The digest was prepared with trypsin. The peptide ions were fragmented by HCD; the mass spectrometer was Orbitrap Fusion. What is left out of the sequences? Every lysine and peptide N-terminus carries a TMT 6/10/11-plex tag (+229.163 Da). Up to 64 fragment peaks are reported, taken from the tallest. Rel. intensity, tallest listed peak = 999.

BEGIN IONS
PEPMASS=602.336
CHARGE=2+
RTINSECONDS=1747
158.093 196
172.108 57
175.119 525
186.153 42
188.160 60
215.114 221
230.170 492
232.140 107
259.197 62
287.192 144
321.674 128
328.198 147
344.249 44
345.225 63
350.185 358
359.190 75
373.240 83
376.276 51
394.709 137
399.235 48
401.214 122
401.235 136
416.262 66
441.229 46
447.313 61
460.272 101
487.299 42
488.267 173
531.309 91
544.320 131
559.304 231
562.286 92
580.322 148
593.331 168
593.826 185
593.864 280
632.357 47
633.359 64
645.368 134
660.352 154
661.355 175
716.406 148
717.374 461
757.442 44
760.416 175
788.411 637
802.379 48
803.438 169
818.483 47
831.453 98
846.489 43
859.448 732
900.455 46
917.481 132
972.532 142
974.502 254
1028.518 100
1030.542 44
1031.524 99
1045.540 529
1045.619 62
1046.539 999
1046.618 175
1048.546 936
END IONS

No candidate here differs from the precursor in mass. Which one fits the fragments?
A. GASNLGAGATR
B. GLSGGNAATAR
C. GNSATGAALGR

C, that is, GNSATGAALGR. Ion matches (b and y): 5 for A, 8 for B and 19 for C.

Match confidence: very high, 99%
Ions assigned: 158.09 y1-NH3 | 175.12 y1 | 215.11 y2-NH3 | 230.17 intact tag | 232.14 y2 | 259.20 a1 | 287.19 b1 | 328.20 y3-NH3 | 345.23 y3 | 373.24 a2 | 399.24 y4-NH3 | 401.24 b2 | 416.26 y4 | 460.27 a3 | 487.30 y5 | 488.27 b3 | 531.31 a4 | 544.32 y6 | 559.30 b4 | 593.33 p-H2O++ | 593.83 p-NH3++ | 632.36 a5 | 645.37 y7 | 660.35 b5 | 716.41 y8 | 717.37 b6 | 760.42 a7 | 788.41 b7 | 803.44 y9 | 831.45 a8 | 859.45 b8 | 900.46 y10-NH3 | 917.48 y10 | 972.53 b9